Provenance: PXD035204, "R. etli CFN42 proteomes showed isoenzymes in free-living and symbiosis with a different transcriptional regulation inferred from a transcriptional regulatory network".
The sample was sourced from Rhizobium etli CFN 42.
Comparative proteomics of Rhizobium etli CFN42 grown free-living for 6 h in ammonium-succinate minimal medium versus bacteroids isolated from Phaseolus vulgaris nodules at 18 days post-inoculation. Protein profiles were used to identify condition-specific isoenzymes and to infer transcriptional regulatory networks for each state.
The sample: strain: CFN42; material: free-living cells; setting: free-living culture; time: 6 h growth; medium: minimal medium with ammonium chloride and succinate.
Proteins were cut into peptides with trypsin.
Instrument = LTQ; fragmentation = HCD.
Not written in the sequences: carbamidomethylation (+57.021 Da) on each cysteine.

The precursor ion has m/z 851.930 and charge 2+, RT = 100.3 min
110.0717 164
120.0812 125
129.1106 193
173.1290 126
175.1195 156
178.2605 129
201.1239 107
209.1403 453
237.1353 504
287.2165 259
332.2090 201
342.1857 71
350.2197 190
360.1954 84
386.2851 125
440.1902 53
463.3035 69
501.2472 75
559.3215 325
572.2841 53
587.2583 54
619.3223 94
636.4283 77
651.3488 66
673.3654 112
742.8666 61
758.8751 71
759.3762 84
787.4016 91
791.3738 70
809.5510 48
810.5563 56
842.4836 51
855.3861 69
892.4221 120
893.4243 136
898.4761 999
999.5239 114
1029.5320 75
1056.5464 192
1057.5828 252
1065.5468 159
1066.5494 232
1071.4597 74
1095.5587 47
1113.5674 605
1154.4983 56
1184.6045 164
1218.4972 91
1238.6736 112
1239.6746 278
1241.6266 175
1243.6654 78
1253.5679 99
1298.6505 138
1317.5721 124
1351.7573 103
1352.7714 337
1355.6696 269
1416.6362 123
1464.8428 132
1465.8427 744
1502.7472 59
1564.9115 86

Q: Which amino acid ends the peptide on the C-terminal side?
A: Residue: arginine (R).

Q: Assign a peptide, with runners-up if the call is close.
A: SLFGGGAGGTPQNPSSLR (very strong, 99%)

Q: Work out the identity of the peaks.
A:
- 120.0812: immonium F
- 173.1290: a2
- 175.1195: y1
- 201.1239: b2
- 501.2472: b6-H2O
- 559.3215: y5
- 572.2841: b7-H2O
- 673.3654: y6
- 742.8666: y16-H2O^2
- 898.4761: y8
- 999.5239: y9
- 1056.5464: y10
- 1095.5587: y11-H2O
- 1113.5674: y11
- 1184.6045: y12
- 1241.6266: y13
- 1298.6505: y14
- 1355.6696: y15
- 1502.7472: y16

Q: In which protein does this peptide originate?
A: Hypothetical conserved protein (RHE_CH01528, Q2KA05), residues 149 to 166.

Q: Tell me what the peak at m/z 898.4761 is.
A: That's y8 at m/z 898.4761, in other words the last 8 residues (PQNPSSLR), charge 1+.